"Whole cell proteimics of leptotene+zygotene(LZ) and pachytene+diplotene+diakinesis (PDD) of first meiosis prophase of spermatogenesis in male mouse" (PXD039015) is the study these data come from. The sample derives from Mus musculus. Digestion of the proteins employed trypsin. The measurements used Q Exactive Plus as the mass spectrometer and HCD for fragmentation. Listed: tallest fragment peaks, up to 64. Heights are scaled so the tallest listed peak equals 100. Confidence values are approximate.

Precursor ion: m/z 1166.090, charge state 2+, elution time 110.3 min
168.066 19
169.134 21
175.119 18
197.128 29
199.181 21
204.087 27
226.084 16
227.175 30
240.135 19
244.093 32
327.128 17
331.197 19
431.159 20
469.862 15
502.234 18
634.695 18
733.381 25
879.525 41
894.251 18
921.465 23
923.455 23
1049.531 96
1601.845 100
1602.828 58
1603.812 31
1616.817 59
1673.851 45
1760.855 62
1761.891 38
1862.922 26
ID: LLNETSGPEDLIQTSSTEQLR
Estimated confidence: high, 90%
Mods: none; Elemental formula: C97H163N27O39; Monoisotopic mass: 2330.1601 Da; Backbone bonds with an ion: 8 of 20; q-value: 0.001; Protein: Dual E2 ubiquitin-conjugating enzyme/E3 ubiquitin-protein ligase BIRC6 (Birc6, O88738); Residues: 2018-2038; Residues the ladder does not order: N3-T5, P8-I12, T14-S15, S16-L20
Assigned peaks: 175.119 [y1]; 733.381 [y6]; 921.465 [y8]; 1049.531 [y9]; 1616.817 [y14]; 1673.851 [y15]; 1760.855 [y16]; 227.175 [b2]; 923.455 [b9-H2O]; 199.181 [a2]; 226.084 [internal NE-H2O]; 244.093 [internal NE]